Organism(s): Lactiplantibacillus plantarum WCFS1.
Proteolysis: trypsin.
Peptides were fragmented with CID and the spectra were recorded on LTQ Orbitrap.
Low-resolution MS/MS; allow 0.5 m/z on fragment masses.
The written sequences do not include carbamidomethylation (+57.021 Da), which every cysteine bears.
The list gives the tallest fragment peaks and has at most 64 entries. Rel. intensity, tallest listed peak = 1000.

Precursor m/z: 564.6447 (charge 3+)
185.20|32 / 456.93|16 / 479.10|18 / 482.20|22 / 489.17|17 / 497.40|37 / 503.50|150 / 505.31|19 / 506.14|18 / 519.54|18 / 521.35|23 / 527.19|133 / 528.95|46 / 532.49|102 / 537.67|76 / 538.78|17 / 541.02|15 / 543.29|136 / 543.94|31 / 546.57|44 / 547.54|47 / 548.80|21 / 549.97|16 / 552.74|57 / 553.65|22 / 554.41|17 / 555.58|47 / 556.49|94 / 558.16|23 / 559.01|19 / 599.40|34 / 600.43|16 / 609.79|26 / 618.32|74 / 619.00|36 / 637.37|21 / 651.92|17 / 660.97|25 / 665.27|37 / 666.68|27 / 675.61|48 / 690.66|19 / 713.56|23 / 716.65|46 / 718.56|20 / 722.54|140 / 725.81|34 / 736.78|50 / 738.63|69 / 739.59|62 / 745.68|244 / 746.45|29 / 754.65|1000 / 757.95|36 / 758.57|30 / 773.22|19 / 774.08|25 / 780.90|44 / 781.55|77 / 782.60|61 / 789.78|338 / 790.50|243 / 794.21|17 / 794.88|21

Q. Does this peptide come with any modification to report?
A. Yes, modified as follows: oxidation on M10.

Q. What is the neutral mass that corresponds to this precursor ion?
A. First m/z − 1.00728, then × 3: 1690.912 Da.

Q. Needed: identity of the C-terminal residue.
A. Residue: lysine (K).

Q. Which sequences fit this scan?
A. IAGTNPKTYM[+15.9949]PKLNK [0.99]

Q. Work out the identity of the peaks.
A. 599.40 y_5 | 618.32 y_10^2 | 675.61 y_11^2 | 754.65 y_13^2 | 503.50 y_13^3 | 789.78 y_14^2 | 527.19 y_14^3 | 185.20 b_2 | 745.68 y_13-H2O^2 | 600.43 y_5 iso1

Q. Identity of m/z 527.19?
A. The m/z 527.19 peak is y_14^3, meaning the last 14 residues (AGTNPKTYMPKLNK), charge 3+.